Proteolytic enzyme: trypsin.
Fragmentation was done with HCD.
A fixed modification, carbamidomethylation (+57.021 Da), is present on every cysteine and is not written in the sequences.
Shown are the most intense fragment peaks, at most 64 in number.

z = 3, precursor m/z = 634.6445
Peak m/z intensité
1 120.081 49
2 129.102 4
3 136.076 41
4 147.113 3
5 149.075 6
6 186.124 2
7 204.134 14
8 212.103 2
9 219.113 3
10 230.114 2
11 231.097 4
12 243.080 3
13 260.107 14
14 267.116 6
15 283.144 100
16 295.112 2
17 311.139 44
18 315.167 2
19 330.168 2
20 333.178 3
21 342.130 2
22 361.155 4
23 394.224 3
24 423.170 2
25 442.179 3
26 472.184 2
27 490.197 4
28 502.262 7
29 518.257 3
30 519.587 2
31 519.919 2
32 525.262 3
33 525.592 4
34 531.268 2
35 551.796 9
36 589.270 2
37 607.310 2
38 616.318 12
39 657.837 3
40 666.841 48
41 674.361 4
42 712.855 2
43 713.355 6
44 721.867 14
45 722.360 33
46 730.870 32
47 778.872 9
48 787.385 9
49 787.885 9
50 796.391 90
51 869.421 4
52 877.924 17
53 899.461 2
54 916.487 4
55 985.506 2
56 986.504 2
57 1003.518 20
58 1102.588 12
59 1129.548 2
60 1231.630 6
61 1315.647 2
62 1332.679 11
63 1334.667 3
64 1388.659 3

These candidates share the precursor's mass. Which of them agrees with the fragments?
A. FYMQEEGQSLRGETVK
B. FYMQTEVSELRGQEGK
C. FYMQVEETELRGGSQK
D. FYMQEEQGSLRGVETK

B - FYMQTEVSELRGQEGK. How many b and y ions does each candidate match? 8 for A, 20 for B, 8 for C and 8 for D.

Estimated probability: 0.99
Annotation: 120.081: Imm-F | 129.102: y1-18 | 136.076: Imm-Y | 147.113: y1 | 186.124: y2-18 | 204.134: y2 | 212.103: int QT-18 | 230.114: int QT | 231.097: int TE | 260.107: int MQ | 267.116: int YM-28 | 283.144: a2 | 295.112: int YM | 311.139: b2 | 315.167: y3-18 | 330.168: int TEV | 333.178: y3 | 361.155: int MQT | 394.224: y7^2+ | 423.170: int YMQ | 442.179: b3 | 490.197: int MQTE | 502.262: y9^2+ | 518.257: y5 | 551.796: y10^2+ | 607.310: y11-18^2+ | 616.318: y11^2+ | 657.837: y12-18^2+ | 666.841: y12^2+ | 674.361: y6 | 721.867: y13-18^2+ | 722.360: y13-17^2+ | 730.870: y13^2+ | 787.385: y14-18^2+ | 787.885: y14-17^2+ | 796.391: y14^2+ | 877.924: y15^2+ | 899.461: y8-17 | 916.487: y8 | 985.506: y9-18 | 986.504: y9-18 isotope | 1003.518: y9 | 1102.588: y10 | 1231.630: y11 | 1315.647: y12-17 | 1332.679: y12